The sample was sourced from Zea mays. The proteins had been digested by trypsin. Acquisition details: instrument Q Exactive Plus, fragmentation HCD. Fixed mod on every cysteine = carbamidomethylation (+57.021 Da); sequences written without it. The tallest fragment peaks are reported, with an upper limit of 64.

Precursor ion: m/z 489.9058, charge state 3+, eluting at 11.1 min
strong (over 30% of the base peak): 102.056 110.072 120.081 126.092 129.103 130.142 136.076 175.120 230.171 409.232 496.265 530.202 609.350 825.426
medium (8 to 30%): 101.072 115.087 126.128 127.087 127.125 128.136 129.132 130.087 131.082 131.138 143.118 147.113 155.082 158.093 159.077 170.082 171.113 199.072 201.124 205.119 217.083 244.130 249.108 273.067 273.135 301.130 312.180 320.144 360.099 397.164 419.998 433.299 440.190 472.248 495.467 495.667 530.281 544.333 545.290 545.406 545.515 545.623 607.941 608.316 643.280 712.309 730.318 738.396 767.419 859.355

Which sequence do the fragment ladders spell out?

A neutral mass of 1466.696 Da follows from the precursor at m/z 489.9058 with charge 3+.

Series: y; read from: C-terminus; start: water plus a proton (19.018):
y1 175.120: +156.102 = R
y2 312.180: +137.060 = H
y3 409.232: +97.052 = P
y4 496.265: +87.033 = S
y5 609.350: +113.085 = L/I
y6 738.396: +129.046 = E
y7 825.426: +87.030 = S
From the final y ion to the whole peptide (MH+): 642.28 = an unread stretch

Take a proton (1.007) as the start and read the b series from the N-terminus:
b2 301.130: +300.123 = possibly H + Y, or N + W
b4 530.202: +229.072 = possibly D + N
b5 643.280: +113.078 = L/I
b6 730.318: +87.038 = S
b7 859.355: +129.037 = E

That gives [gap 300.123][gap 229.072]LSELSPHR; these steps do not settle the rest. L is written for L/I.

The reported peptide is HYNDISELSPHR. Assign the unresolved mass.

- HY: calculated 300.122, observed 300.123
- ND: calculated 229.070, observed 229.072
Calculated mass 1466.690 Da; observed 1466.696 Da.

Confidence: 0.99
Matched peaks: 110.072 is imm. H; 530.202 is b(4); 496.265 is y(4); 409.232 is y(3); 175.120 is y(1); 609.350 is y(5); 136.076 is imm. Y; 102.056 is imm. E; 825.426 is y(7); 301.130 is b(2); 205.119 is y(3)^2; 643.280 is b(5); 712.309 is b(6)-H2O; 859.355 is b(7); 738.396 is y(6); 273.135 is a(2); 201.124 is int IS; 397.164 is b(3)-H2O; 217.083 is int SE; 312.180 is y(2); 199.072 is int SE-H2O; 730.318 is b(6); 158.093 is y(1)-NH3